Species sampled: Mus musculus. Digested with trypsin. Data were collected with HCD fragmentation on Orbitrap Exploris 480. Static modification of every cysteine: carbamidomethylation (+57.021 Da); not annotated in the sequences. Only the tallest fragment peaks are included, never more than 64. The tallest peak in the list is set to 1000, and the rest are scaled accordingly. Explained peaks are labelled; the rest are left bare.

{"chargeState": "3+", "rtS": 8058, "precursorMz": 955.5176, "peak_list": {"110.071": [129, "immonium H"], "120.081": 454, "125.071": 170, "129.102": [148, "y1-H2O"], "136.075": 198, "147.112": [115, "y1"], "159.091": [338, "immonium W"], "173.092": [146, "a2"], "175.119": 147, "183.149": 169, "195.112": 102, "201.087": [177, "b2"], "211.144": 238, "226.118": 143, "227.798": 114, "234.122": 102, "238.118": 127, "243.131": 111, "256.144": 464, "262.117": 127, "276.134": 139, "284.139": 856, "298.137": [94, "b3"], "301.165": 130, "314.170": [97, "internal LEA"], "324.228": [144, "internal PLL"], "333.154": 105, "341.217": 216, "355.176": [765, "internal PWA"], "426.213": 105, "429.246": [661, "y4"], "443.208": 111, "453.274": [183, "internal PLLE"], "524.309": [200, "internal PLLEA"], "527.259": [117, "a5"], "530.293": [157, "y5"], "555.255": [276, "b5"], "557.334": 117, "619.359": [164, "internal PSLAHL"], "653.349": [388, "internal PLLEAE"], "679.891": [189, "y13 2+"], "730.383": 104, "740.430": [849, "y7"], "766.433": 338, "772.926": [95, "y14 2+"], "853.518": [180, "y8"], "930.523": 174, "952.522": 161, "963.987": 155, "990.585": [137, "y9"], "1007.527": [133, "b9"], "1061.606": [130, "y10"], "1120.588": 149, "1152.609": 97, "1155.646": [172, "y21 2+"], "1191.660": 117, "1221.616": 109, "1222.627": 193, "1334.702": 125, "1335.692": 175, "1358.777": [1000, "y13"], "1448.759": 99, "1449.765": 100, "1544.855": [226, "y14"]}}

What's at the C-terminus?
That is lysine (K).

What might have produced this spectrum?
1. AEPWAPLLEAELWPSLAHLPLTPGQK (prob. 99%)

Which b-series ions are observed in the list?
b2, b3, b5 and b9.

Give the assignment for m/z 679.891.
For m/z 679.891, the assignment is y13 2+: the last 13 residues (PSLAHLPLTPGQK), charge 2+.

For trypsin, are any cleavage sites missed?
None.